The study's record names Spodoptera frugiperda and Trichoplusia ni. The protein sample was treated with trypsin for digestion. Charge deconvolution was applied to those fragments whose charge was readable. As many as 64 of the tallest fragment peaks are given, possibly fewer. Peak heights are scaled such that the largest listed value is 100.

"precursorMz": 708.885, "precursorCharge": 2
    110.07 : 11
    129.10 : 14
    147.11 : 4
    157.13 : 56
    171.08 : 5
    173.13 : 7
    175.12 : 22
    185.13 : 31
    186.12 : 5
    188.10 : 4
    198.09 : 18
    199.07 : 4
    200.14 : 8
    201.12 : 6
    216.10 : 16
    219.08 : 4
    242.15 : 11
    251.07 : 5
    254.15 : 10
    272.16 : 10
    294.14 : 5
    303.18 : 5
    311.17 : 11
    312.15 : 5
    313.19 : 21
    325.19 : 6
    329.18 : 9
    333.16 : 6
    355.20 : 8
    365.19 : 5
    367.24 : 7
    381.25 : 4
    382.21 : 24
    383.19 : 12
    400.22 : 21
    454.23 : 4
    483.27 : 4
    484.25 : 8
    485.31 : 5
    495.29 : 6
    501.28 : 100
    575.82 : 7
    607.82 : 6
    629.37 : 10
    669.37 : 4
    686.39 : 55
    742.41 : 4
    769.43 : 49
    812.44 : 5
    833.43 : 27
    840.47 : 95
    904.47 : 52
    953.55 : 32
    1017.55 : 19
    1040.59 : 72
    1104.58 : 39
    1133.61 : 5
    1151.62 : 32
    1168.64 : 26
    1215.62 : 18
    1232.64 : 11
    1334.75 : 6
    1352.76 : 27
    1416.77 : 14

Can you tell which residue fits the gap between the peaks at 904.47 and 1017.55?
Observed difference: 113.08. Matching residue: leucine or isoleucine (L/I). Residue mass: 113.08.

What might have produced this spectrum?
{"ALQSLAM[Oxidation]GKPTQR": "99%"}

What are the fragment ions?
157.13,a2
173.13,internal SL-CO
175.12,y1
185.13,b2
186.12,internal GK
188.10,internal QS-CO
198.09,internal QS-H2O
201.12,internal SL
216.10,internal QS
219.08,internal AM[Oxidation]
242.15,internal LQ
254.15,internal SLA-H2O
272.16,internal SLA
303.18,y2
311.17,internal LQS-H2O
313.19,b3
329.18,internal LQS
333.16,internal M[Oxidation]GK
382.21,b4-H2O
383.19,b4-NH3
400.22,b4
483.27,y4-H2O
484.25,y4-NH3
495.29,b5-H2O
501.28,y4
607.82,y11-H2O^2
629.37,y5
669.37,y6-NH3
686.39,y6
769.43,y7-CH4SO
833.43,y7
840.47,y8-CH4SO
904.47,y8
953.55,y9-CH4SO
1017.55,y9
1040.59,y10-CH4SO
1104.58,y10
1168.64,y11-CH4SO
1215.62,y11-NH3
1232.64,y11

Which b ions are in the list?
b2, b3 and b4.

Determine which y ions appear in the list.
y1, y2, y4, y5, y6, y7, y8, y9, y10 and y11.